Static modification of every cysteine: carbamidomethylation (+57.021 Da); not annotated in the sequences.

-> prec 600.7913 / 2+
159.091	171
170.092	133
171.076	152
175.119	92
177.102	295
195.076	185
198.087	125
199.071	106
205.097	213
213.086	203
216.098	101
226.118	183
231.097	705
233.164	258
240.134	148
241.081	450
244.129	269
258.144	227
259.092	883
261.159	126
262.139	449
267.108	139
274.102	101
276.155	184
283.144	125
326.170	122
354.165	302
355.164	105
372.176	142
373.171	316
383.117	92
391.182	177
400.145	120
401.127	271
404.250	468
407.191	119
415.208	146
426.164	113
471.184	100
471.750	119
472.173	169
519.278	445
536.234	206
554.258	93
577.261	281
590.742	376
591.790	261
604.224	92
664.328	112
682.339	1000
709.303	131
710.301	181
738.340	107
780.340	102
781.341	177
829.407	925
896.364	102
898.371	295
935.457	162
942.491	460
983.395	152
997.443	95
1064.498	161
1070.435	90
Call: EELFYDKEK - 0.99
Mods: none | Chemical formula: C55H81N11O19 | Monoisotopic mass: 1199.5710 Da | Precursor error: -2.5 ppm | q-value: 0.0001 | Protein match: NADH-quinone oxidoreductase subunit I (nuoI, Q5LPS9) | Position in protein: 133-141 | Protein's organism: Ruegeria pomeroyi | Neutral mass: 1199.568 Da | Residues whose order the peaks leave open: E8-K9
Annotation: a2 231.097, internal-LF-CO 233.164, b2-H2O 241.081, internal-DK 244.129, y2-H2O 258.144, b2 259.092, internal-LF 261.159, y2 276.155, b3-H2O 354.165, b3 372.176, internal-DKE 373.171, y3 404.250, internal-YDK 407.191, y6++ 415.208, internal-FYD 426.164, y7++ 471.750, y4 519.278, internal-YDKE 536.234, internal-FYDK 554.258, prec-H2O++ 591.790, y5-H2O 664.328, y5 682.339, y6 829.407, y7 942.491

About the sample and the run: Species listed for the study: Alteromonas macleodii and Ruegeria pomeroyi DSS-3. For digestion, trypsin was used. Mass spectrometer: Orbitrap Fusion.